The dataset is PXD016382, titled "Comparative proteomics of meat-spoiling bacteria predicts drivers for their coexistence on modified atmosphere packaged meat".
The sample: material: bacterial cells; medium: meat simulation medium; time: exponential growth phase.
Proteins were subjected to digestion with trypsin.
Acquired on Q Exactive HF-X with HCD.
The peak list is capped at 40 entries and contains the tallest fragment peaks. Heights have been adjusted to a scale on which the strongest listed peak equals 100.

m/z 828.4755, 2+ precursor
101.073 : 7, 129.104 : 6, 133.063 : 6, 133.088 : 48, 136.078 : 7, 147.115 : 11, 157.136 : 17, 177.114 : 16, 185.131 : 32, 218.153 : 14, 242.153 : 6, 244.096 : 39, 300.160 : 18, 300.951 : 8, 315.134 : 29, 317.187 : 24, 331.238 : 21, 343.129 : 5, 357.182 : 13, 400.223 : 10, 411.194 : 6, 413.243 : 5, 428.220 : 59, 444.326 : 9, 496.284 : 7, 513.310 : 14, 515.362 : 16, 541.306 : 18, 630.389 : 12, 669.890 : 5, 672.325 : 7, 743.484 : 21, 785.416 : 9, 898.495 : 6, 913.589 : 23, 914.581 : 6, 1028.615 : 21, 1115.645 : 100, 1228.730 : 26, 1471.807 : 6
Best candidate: IADQISDGILDAILAK
Confidence: 0.99
Not ruled out: none found
PTMs: none; Mass error: +13.5 ppm; Cleavages seen: 13 of 15; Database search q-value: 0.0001; Neutral mass: 1654.936 Da; Order not fixed by the main ion series: I1-A2, G8-I9
Explained peaks: y11 (1115.645), b4 (428.220), internal-DQ (244.096), b2 (185.131), internal-ADQ (315.134), y12 (1228.730), y9 (913.589), y10 (1028.615), y7 (743.484), y3 (331.238), b5 (541.306), b3 (300.160), a2 (157.136), y5 (515.362), y2 (218.153), a5 (513.310), internal-DQI (357.182), y6 (630.389), y1 (147.115), a4 (400.223), y4 (444.326), imm(Q) (101.073), internal-QI (242.153), y14 (1471.807), y1-H2O (129.104), b4-NH3 (411.194), internal-ILDA (413.243), y13-H2O++ (669.890)